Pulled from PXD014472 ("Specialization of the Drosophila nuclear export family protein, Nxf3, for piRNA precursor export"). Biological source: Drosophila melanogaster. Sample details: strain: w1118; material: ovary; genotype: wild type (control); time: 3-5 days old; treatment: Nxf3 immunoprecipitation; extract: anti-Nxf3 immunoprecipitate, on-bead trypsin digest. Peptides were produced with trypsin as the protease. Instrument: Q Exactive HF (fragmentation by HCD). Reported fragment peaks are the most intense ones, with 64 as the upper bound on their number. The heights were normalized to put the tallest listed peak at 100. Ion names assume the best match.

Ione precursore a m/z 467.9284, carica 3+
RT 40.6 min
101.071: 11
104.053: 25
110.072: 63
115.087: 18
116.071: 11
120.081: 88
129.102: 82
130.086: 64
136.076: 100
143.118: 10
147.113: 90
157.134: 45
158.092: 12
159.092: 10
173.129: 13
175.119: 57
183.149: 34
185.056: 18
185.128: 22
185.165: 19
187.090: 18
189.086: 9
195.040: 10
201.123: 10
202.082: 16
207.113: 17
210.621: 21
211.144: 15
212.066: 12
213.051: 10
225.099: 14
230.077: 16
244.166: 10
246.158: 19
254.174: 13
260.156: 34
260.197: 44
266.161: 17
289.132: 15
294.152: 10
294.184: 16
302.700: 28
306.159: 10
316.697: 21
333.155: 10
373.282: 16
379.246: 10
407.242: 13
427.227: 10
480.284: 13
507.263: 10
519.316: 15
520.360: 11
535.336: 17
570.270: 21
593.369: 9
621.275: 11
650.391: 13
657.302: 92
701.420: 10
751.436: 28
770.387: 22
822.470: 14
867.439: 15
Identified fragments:
175.119: y1 +R
306.159: y2 +M
570.270: y4 +TY
657.302: y5 +S
770.387: y6 +L
867.439: y7 +P
266.161: b2 +KH
535.336: b5 +GVI
316.697: b6 2+ +P
158.092: y1-NH3
289.132: y2-NH3
407.242: HGVI internal
104.053: imm. M
110.072: imm. H
136.076: imm. Y
Best match: KHGVIPLSTYMR (confident)
Mods: none | Monoisotopic mass: 1400.7598 Da | Precursor mass error: +2.5 ppm | Matched intensity: 32% | Cleavages seen: 7 of 11 | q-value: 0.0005 | From protein: Large ribosomal subunit protein eL21 (RpL21, Q9V9M7) | Stretches of unproven order: K1-H2, G3-I5, T9-Y10